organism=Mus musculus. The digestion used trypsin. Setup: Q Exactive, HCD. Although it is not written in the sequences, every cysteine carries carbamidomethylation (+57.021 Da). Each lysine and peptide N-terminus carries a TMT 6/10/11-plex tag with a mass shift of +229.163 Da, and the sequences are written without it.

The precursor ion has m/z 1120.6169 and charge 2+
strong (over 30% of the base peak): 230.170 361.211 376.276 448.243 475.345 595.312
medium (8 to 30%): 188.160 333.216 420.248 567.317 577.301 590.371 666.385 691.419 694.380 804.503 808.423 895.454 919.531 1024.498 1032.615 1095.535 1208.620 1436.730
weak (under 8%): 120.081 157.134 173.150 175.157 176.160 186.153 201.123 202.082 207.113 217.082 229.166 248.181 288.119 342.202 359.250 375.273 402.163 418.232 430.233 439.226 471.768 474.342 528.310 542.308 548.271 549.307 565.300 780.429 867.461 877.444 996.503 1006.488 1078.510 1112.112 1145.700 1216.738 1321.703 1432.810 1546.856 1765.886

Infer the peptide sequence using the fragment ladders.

The 2+ precursor at m/z 1120.6169 corresponds to a neutral mass of 2239.219 Da.

The y series is read from the C-terminus and starts from water plus a proton (19.018):
y1 376.276: +357.258 = K(+229.16)
y2 475.345: +99.069 = V
y3 590.371: +115.026 = D
y4 691.419: +101.048 = T
y5 804.503: +113.084 = L/I
y6 919.531: +115.028 = D
y7 1032.615: +113.084 = L/I
y8 1145.700: +113.085 = L/I
y9 1216.738: +71.038 = A
y11 1432.810: +216.072 = a gap consistent with D + T, or E + S
y12 1546.856: +114.046 = N
Delta (MH+ - last y): 693.37 = a gap, not read here

b series, read from the N-terminus, starting from a proton (1.007):
b1 361.211: +360.204 = M with the terminal +229.16
b2 448.243: +87.032 = S
b3 595.312: +147.069 = F
b4 694.380: +99.068 = V
b5 808.423: +114.043 = N
b6 895.454: +87.031 = S
b7 1024.498: +129.044 = E
b8 1095.535: +71.037 = A
b9 1208.620: +113.085 = L/I
b10 1321.703: +113.083 = L/I
b11 1436.730: +115.027 = D
b? 1765.886: +329.156 = a gap, not read here
MH+ - H2O - last b ion: 456.33 = a gap consistent with K(+229.16) + V

Matched to MSFVNSEAILDITDVK, 2239.218 Da calc. The ladders do not distinguish L from I.

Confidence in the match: confident
Ion assignments: 120.08 [F immonium], 202.08 [internal-NS], 217.08 [internal-SE], 230.17 [tag ion], 288.12 [internal-SEA], 333.22 [a1], 342.20 [internal-ILD], 359.25 [y1-NH3], 361.21 [b1], 376.28 [y1], 402.16 [internal-NSEA], 420.25 [a2], 430.23 [b2-H2O], 448.24 [b2], 475.35 [y2], 567.32 [a3], 577.30 [b3-H2O], 590.37 [y3], 595.31 [b3], 666.39 [a4], 691.42 [y4], 694.38 [b4], 780.43 [a5], 804.50 [y5], 808.42 [b5], 867.46 [a6], 877.44 [b6-H2O], 895.45 [b6], 919.53 [y6], 996.50 [a7], 1006.49 [b7-H2O], 1024.50 [b7], 1032.62 [y7], 1078.51 [b8-NH3], 1095.54 [b8], 1112.11 [precursor-NH3(2+)], 1145.70 [y8], 1208.62 [b9], 1216.74 [y9], 1321.70 [b10], 1432.81 [y11], 1436.73 [b11], 1546.86 [y12], 1765.89 [b14]